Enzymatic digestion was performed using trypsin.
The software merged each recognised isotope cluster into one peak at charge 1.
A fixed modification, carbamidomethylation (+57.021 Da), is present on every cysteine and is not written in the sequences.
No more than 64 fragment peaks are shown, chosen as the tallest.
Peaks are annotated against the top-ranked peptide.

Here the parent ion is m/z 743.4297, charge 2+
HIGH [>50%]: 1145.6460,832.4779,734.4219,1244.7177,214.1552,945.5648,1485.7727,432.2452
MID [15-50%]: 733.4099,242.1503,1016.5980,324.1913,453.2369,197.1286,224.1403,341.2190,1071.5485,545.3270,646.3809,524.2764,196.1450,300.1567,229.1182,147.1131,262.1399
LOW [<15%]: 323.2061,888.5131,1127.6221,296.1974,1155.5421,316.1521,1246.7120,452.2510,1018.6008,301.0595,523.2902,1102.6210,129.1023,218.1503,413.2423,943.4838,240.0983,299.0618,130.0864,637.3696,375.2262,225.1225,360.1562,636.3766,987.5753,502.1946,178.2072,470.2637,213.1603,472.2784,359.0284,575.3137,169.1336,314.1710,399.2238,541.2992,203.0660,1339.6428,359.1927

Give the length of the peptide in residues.
Residue count: 14.

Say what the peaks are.
147.1131	y1 +K
262.1399	y2 +D
375.2262	y3 +L
432.2452	y4 +G
545.3270	y5 +I
646.3809	y6 +T
733.4099	y7 +S
832.4779	y8 +V
945.5648	y9 +I
1016.5980	y10 +A
1145.6460	y11 +E
1244.7177	y12 +V
242.1503	b2 +QL
341.2190	b3 +V
470.2637	b4 +E
541.2992	b5 +A
129.1023	y1-H2O
130.0864	y1-NH3
1127.6221	y11-H2O
224.1403	b2-H2O
225.1225	b2-NH3
323.2061	b3-H2O
324.1913	b3-NH3
452.2510	b4-H2O
453.2369	b4-NH3
523.2902	b5-H2O
524.2764	b5-NH3
636.3766	b6-H2O
214.1552	a2
734.4219	p-H2O^2+
213.1603	int LV
229.1182	int VE
300.1567	int VEA
314.1710	int EAI
359.1927	int STIG
399.2238	int IGLD
413.2423	int LVEA

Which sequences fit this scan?
* QLVEAIVSTIGLDK, probability 99%